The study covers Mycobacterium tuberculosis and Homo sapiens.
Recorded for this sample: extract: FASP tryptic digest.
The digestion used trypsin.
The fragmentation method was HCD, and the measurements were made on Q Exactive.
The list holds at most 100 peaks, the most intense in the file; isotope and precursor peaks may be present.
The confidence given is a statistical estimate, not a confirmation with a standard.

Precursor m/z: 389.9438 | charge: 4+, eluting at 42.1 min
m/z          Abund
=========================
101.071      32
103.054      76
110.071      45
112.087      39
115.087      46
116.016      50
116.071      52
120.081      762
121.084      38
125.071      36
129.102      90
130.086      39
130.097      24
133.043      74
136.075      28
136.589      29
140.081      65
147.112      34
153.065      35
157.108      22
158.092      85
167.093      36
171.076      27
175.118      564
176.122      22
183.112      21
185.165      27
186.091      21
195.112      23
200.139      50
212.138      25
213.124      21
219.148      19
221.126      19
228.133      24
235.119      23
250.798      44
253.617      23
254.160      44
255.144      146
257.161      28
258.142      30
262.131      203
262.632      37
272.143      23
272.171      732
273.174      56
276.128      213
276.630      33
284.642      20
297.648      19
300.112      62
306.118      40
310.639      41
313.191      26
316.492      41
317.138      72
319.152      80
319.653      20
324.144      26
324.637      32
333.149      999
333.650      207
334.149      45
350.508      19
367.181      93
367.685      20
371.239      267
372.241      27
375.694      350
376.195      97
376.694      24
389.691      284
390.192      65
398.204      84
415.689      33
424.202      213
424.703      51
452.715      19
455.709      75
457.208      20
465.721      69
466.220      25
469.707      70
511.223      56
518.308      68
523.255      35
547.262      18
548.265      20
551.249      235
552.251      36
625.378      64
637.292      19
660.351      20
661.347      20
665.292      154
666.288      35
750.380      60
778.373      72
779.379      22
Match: C[Carbamidomethyl]RPHNIC[Carbamidomethyl]TFVPR
Posterior probability: 0.99
Calculated monoisotopic mass: 1555.7500 Da | Bond coverage: 9 of 11 | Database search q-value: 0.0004 | From protein: Myeloblastin (PRTN3, P24158) | Neutral mass: 1555.746 Da | Peptide ends: one end was not made by the enzyme | Order not fixed by the main ion series: C1-R2, P3-H4
Labelled peaks: 333.149 is b(5)²⁺, 120.081 is Imm-F, 272.171 is y(2), 175.118 is y(1), 371.239 is y(3), 551.249 is b(4), 276.128 is b(4)²⁺, 333.650 is b(5)²⁺ iso1, 665.292 is b(5), 255.144 is y(2)-NH3, 158.092 is y(1)-NH3, 133.043 is a(1), 317.138 is b(2), 778.373 is b(6), 469.707 is b(7)²⁺, 518.308 is y(4), 300.112 is b(2)-NH3, 750.380 is a(6), 511.223 is b(8)-H2O²⁺, 273.174 is y(2) iso1, 200.139 is int(NI-CO), 334.149 is b(5)²⁺ iso2, 110.071 is Imm-H, 254.160 is y(2)-H2O, 112.087 is Imm-R-NH3, 121.084 is Imm-F iso1, 552.251 is b(4) iso1, 523.255 is a(4), 276.630 is b(4)²⁺ iso1, 324.637 is b(5)-NH3²⁺, 136.589 is y(2)²⁺, 372.241 is y(3) iso1, 324.144 is b(5)-H2O²⁺, 228.133 is int(NI), 235.119 is int(PH), 779.379 is b(6) iso1, 176.122 is y(1) iso1, 157.108 is y(1)-H2O, 637.292 is a(5)